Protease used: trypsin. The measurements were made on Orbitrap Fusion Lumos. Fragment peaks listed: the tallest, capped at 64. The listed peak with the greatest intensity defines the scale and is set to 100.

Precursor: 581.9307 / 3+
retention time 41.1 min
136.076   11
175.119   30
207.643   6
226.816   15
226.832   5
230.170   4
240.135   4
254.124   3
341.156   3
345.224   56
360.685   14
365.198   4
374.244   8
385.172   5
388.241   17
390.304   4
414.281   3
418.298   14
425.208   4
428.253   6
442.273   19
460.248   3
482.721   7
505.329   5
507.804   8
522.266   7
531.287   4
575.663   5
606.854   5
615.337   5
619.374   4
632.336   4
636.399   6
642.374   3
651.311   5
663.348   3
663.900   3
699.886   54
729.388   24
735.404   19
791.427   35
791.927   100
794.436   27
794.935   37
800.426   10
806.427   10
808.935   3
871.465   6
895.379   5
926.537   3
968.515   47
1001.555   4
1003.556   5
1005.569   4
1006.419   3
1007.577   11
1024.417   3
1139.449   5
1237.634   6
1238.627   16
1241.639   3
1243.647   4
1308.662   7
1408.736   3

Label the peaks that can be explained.
y1 +R = 175.119; y4 +FAE = 522.266; y5 +E = 651.311; y7 +DE = 895.379; y8 +E = 1024.417; y9 +D = 1139.449; b1 +[+304.2071]-H = 442.273; b3^2 +YD = 360.685; b4^2 +E = 425.208; b5^2 +D = 482.721; y8-18 = 1006.419; a1 = 414.281; immonium Y = 136.076

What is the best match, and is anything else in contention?
- [+304.2071]-HYDEDEEFAER, high, 99%
Probably mixed in: [+304.2071]-ISNRPAAPTADAVR (3+, m/z 581.67): y3 = 345.224; y4 = 460.248; b2 = 505.329; y5 = 531.287; b3 = 619.374; y6 = 632.336; y7 = 729.388; y8 = 800.426; y9 = 871.465; y10 = 968.515